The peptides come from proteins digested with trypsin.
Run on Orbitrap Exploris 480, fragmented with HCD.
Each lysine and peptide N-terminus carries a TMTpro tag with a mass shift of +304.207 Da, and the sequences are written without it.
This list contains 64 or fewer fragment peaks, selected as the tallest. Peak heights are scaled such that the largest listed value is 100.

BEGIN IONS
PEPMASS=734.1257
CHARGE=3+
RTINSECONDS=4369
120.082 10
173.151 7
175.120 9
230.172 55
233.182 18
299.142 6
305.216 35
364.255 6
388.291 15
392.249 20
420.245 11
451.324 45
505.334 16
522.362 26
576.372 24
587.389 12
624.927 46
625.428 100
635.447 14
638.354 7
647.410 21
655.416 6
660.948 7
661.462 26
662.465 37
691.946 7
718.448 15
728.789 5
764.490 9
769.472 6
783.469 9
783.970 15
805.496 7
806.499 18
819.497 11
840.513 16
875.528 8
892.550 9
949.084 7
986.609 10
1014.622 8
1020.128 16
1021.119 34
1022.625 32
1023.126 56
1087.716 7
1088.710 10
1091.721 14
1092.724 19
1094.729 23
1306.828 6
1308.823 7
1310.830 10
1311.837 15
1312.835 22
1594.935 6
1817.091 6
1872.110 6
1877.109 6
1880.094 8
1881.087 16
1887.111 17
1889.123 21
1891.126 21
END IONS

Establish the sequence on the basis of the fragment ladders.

The precursor has m/z 734.1257 and charge 3+, which gives a neutral mass of 2199.355 Da.

y ladder from the C-terminus, baseline water + proton = 19.018:
y1 451.324: +432.306 = K(+304.21)
y2 522.362: +71.038 = A
y3 635.447: +113.085 = L/I
y4 764.490: +129.043 = E
y5 892.550: +128.060 = Q
Final y -> MH+: 1307.81 = a stretch of undetermined residues

Reading the b ions from the N-terminus, with a proton (1.007) as the start:
b1 392.249: +391.242 = S with the terminal +304.21
b2 505.334: +113.085 = L/I
b3 576.372: +71.038 = A
b4 647.410: +71.038 = A
b5 718.448: +71.038 = A
b6 819.497: +101.049 = T
b8 1308.823: +489.326 = a gap that fits G + K(+304.21) (order open)

That gives SLAAAT{489.326}QELAK; these steps do not settle the rest. Mass does not tell L from I, so L stands for either.

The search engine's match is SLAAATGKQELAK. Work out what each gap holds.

489.326 = GK(+304.21) (calculated 489.324)
Total: 2199.341 Da calculated, 2199.355 Da from the precursor.

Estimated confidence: 99%
Fragment assignments:
451.32,y1
305.22,whole tag
522.36,y2
576.37,b3
647.41,b4
392.25,b1
505.33,b2
718.45,b5
783.97,b10++ iso1
635.45,y3
819.50,b6
892.55,y5
764.49,y4
783.47,b10++
875.53,b12++
1308.82,b8
364.26,a1